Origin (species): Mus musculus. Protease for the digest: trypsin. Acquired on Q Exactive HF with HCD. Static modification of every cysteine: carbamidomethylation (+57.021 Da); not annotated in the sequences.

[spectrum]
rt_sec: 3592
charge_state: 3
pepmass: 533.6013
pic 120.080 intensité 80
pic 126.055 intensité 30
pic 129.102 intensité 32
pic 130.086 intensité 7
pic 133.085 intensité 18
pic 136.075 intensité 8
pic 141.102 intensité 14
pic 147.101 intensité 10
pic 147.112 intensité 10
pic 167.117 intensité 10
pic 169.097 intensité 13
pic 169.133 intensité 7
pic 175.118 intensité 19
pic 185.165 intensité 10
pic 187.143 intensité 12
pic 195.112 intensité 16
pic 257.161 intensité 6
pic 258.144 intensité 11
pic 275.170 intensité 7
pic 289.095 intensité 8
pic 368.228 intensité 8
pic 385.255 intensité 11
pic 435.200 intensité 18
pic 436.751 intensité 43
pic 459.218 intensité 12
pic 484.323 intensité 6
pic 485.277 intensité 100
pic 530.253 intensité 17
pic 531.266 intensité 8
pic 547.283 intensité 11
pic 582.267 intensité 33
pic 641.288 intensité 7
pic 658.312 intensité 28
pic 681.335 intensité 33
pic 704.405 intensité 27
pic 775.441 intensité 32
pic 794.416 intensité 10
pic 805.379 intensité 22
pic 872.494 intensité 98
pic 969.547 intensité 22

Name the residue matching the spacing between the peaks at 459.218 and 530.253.
The two peaks differ by 71.035; this matches alanine (A), residue mass 71.037.

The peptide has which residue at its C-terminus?
That is lysine (K).

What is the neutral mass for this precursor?
1597.782 Da. Working: subtract the proton mass 1.00728 from the m/z, then multiply by 3.

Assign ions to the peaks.
y1 +K 147.11, y2 +Q 275.17, y3 +C 435.20, y4 +F 582.27, y5 +V 681.34, y6 +L 794.42, b5 459.22, b6 +A 530.25, b7 +Q 658.31, b8 +F 805.38, y1-H2O 129.10, y1-NH3 130.09, y2-H2O 257.16, y2-NH3 258.14, b2-NH3 169.10, b7-NH3 641.29, Imm-F 120.08

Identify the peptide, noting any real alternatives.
{"KGDSAAQFLVFCQK": 0.99}

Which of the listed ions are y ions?
y1, y2, y3, y4, y5 and y6.

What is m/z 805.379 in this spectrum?
The peak at m/z 805.379 belongs to b8, i.e. the first 8 residues (KGDSAAQF), charge 1+.

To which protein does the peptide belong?
Histone-lysine N-methyltransferase NSD2 (Nsd2, Q8BVE8), residues 453 to 466.